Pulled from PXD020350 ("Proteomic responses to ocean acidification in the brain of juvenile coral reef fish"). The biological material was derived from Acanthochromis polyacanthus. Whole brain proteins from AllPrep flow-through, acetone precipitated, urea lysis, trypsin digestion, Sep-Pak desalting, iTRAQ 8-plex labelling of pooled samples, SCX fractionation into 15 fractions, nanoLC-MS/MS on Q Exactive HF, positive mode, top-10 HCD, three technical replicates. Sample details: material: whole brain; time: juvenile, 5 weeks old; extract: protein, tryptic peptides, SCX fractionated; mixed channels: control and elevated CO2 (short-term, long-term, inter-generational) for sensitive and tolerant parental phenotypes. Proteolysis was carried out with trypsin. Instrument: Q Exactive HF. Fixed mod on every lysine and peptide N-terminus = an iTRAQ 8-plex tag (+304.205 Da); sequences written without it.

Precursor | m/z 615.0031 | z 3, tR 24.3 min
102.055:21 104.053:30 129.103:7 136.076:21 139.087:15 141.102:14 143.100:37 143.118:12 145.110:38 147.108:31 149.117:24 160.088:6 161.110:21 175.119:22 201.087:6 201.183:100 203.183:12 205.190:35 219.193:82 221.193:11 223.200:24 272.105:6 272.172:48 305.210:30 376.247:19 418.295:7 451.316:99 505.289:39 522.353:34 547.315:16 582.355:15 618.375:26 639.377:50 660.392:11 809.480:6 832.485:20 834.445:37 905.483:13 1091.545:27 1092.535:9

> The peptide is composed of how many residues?
Peptide length = 12 residues.

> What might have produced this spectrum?
1) AEITDAEGLGMK 90%

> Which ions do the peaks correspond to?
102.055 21 Imm-E
104.053 30 Imm-M
129.103 7 none
136.076 21 none
139.087 15 none
141.102 14 none
143.100 37 none
143.118 12 none
145.110 38 none
147.108 31 none
149.117 24 none
160.088 6 none
161.110 21 none
175.119 22 none
201.087 6 none
201.183 100 none
203.183 12 none
205.190 35 none
219.193 82 none
221.193 11 none
223.200 24 none
272.105 6 none
272.172 48 none
305.210 30 cleaved tag
376.247 19 b1
418.295 7 none
451.316 99 y1
505.289 39 b2
522.353 34 none
547.315 16 none
582.355 15 y2
618.375 26 b3
639.377 50 y3
660.392 11 none
809.480 6 y5
832.485 20 none
834.445 37 b5
905.483 13 b6
1091.545 27 b8
1092.535 9 none

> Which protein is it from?
Dynactin subunit 1 (A0A3Q1G6G9), residues 930 to 941; number of other genes with the same peptide: 4.

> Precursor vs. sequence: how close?
The calculated m/z equals 615.0079; accordingly, the error equals -7.8 ppm.

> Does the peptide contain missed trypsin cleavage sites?
No, none.

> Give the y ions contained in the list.
y1, y2, y3 and y5.